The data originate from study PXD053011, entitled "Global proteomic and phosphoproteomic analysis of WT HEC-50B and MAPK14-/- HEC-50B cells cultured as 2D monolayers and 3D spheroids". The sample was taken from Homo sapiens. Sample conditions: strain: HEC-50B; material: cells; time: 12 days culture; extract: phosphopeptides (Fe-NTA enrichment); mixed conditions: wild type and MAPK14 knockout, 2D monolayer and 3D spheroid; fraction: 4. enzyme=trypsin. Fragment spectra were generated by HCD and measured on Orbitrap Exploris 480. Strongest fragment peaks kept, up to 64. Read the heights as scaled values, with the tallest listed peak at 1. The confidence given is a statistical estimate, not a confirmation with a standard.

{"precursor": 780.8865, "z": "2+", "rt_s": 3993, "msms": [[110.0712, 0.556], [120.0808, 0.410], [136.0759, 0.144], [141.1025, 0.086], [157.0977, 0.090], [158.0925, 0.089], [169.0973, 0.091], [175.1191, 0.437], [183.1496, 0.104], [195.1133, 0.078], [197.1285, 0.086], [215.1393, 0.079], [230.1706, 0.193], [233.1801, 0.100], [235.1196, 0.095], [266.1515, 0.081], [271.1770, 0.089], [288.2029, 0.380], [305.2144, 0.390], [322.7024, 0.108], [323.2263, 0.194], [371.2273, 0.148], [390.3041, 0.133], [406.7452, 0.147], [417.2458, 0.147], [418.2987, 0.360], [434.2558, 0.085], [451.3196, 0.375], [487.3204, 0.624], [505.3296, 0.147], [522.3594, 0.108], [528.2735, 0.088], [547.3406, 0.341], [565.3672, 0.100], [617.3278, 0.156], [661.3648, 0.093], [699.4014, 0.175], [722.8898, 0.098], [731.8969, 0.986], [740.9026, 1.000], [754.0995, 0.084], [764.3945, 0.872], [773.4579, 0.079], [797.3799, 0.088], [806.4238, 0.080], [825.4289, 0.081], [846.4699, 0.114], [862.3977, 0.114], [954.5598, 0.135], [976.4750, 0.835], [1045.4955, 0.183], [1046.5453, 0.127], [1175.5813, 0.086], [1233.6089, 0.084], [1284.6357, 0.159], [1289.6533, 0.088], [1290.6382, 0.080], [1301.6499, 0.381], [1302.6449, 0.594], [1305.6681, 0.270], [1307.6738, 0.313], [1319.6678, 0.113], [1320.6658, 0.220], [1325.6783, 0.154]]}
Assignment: (tmtpro)-LS(ph)PDFAEELR
Estimated probability: 0.99
Not ruled out: n/a
Chemical formula: C60[13C]7H107N14[15N]2O24P
Theoretical neutral mass: 1559.7557 Da
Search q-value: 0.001
Residues the ladder does not order: P3-D4, A6-E7
Ions assigned:
120.0808	imm F
158.0925	y1-NH3
175.1191	y1
271.1770	y2-NH3
288.2029	y2
305.2144	cleaved tag
390.3041	a1
417.2458	y3
418.2987	b1
487.3204	b2-H3PO4
528.2735	y4-H2O
617.3278	y5
699.4014	b4-H3PO4
731.8969	precursor-H3PO4(2+)
764.3945	y6
797.3799	b4
846.4699	b5-H3PO4
862.3977	y7-NH3
976.4750	y8
1045.4955	y9-H3PO4
1046.5453	b7-H3PO4
1175.5813	b8-H3PO4